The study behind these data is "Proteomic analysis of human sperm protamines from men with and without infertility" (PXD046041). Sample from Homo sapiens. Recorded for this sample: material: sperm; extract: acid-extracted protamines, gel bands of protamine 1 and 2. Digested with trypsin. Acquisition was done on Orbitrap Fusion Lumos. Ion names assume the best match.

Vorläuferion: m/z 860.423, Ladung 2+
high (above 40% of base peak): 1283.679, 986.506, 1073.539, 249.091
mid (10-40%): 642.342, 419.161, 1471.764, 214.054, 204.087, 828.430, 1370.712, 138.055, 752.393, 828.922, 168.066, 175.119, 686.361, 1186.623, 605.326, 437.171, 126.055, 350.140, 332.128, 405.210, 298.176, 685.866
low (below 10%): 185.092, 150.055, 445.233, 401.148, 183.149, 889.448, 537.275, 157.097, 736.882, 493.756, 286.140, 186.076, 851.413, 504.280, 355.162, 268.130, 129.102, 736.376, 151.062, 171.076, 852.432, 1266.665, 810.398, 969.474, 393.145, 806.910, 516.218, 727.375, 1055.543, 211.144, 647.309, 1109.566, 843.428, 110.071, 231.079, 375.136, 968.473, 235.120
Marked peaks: {"y1": 175.119, "y3": 405.210, "y4": 504.280, "y5": 605.326, "y6": 752.393, "y7": 889.448, "y7(2+)": 445.233, "y8": 986.506, "y8(2+)": 493.756, "y9": 1073.539, "y9(2+)": 537.275, "y10": 1186.623, "y11": 1283.679, "y11(2+)": 642.342, "y12": 1370.712, "y12(2+)": 685.866, "y13": 1471.764, "y13(2+)": 736.376, "b2": 249.091, "b3": 350.140, "b4": 437.171, "b6": 647.309, "y8-NH3": 969.474, "y9-H2O": 1055.543, "y11-NH3": 1266.665, "y13-H2O(2+)": 727.375, "b2-CH4SO": 185.092, "b2-H2O": 231.079, "b3-CH4SO": 286.140, "b3-H2O": 332.128, "b4-H2O": 419.161, "b5-H2O": 516.218, "precursor-CH4SO(2+)": 828.430, "precursor-H2O(2+)": 851.413, "int PI-CO": 183.149, "int PI": 211.144, "int PH": 235.120, "int SPI": 298.176, "immonium H": 110.071, "y13(2+) iso1": 736.882}
Ranked matches:
  TM(ox)TSPISPHFTVTER: 0.99
Intensity explained: 75%
Cleavages seen: 12 of 14
From protein: Acrosin-binding protein (ACRBP, Q8NEB7)
Position in protein: 148-162
Measured neutral mass: 1718.831 Da
Cleavage: one end was not made by the enzyme
Residues whose order the peaks leave open: T1-M2, T13-E14